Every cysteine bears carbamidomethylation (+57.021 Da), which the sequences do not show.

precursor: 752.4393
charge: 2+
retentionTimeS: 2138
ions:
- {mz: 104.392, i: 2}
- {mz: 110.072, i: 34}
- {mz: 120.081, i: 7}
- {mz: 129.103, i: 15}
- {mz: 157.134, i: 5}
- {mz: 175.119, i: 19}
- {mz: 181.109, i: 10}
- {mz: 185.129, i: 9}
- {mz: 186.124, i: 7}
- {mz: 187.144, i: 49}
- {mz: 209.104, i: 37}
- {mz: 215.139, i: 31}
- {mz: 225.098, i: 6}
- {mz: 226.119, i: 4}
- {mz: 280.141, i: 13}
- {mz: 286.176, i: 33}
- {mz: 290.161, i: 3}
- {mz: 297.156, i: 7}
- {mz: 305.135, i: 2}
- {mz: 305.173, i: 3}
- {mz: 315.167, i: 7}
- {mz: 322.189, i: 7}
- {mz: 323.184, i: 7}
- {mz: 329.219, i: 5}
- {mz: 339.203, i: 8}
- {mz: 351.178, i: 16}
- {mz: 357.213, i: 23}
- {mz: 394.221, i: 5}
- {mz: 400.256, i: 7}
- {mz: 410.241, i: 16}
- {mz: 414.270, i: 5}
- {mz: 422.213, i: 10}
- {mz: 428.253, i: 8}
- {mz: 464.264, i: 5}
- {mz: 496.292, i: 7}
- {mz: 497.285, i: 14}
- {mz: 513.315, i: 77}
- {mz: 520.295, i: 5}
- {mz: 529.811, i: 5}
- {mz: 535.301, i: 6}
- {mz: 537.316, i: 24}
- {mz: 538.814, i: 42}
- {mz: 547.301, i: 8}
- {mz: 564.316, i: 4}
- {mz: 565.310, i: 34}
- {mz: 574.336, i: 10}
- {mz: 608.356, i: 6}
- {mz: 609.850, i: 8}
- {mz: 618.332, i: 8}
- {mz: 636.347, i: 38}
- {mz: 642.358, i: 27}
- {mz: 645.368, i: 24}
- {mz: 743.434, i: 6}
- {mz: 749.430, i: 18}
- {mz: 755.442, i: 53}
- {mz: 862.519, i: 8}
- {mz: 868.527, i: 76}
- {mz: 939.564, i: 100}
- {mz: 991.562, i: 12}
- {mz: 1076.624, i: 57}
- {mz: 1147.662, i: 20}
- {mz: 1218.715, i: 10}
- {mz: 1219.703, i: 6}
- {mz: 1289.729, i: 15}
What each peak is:
mz,ion
110.072,immonium H
157.134,internal-IA-CO
175.119,y(1)+
181.109,internal-AH-CO
185.129,internal-IA
187.144,a(2)+
209.104,internal-AH
215.139,b(2)+
226.119,internal-PGA
280.141,internal-AAH
286.176,b(3)+
322.189,internal-HAI
329.219,a(4)+
339.203,b(4)-H2O+
351.178,internal-AAAH
357.213,b(4)+
400.256,a(5)+
410.241,b(5)-H2O+
428.253,b(5)+
513.315,y(5)+
529.811,y(10)-H2O++
537.316,a(6)+
538.814,y(10)++
547.301,b(6)-H2O+
564.316,b(12)-H2O++
565.310,b(6)+
574.336,y(11)++
608.356,a(7)+
609.850,y(12)++
618.332,b(7)-H2O+
636.347,b(7)+
642.358,y(6)+
645.368,y(13)++
743.434,parent-H2O++
749.430,b(8)+
755.442,y(7)+
862.519,b(9)+
868.527,y(8)+
939.564,y(9)+
991.562,b(10)+
1076.624,y(10)+
1147.662,y(11)+
1289.729,y(13)+
Putative peptide: TIAAAHAIIEPGAIR (almost certain)
PTMs: none
Molecular formula: C67H114N20O19
Error: +4.7 ppm
Explained intensity: 88%
Cleavages seen: 10 of 14
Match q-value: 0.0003
Source protein: Cupin type-1 domain-containing protein (BJF96_g6168, A0A2J8DTG0)
Taxon: Verticillium dahliae

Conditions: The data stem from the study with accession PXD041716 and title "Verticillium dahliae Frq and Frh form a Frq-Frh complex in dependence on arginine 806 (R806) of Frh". Sample from Verticillium dahliae JR2. Proteolysis: trypsin. Spectra from Q Exactive HF, fragmentation method HCD.